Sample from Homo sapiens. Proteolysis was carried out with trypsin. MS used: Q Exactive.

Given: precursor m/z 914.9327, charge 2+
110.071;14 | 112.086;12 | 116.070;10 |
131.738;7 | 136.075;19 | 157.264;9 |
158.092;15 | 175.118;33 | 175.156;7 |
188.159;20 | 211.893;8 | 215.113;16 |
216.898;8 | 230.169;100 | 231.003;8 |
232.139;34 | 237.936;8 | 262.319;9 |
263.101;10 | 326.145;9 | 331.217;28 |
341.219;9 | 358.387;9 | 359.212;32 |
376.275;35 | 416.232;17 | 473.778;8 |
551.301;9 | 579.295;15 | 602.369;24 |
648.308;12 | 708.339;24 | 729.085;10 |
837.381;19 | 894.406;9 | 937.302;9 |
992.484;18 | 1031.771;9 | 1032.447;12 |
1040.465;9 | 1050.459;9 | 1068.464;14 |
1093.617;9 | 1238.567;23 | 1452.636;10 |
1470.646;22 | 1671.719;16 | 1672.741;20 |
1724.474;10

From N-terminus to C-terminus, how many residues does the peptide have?
It has 15 residues.

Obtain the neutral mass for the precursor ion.
The expression (m/z − 1.00728) × 2 evaluates to 1827.851 Da.

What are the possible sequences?
[TMT6plex]-EGYEEGSSLGVMEGR
Match probability: 99%
Also possible: nothing close

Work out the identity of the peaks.
mz,ion
112.086,imm R-NH3
136.075,imm Y
158.092,y1-NH3
175.118,y1
215.113,y2-NH3
230.169,tag ion
232.139,y2
331.217,a1
359.212,b1
416.232,b2
551.301,a3
579.295,b3
648.308,y6
708.339,b4
837.381,b5
894.406,b6
992.484,y10
1040.465,a8
1050.459,b8-H2O
1068.464,b8
1238.567,b10
1452.636,y14-H2O
1470.646,y14

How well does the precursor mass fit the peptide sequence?
m/z (calc) = 914.9329; error = -0.2 ppm.

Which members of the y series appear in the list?
y1, y2, y6, y10 and y14.

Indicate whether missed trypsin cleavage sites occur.
None were missed.

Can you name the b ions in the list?
b1, b2, b3, b4, b5, b6, b8 and b10.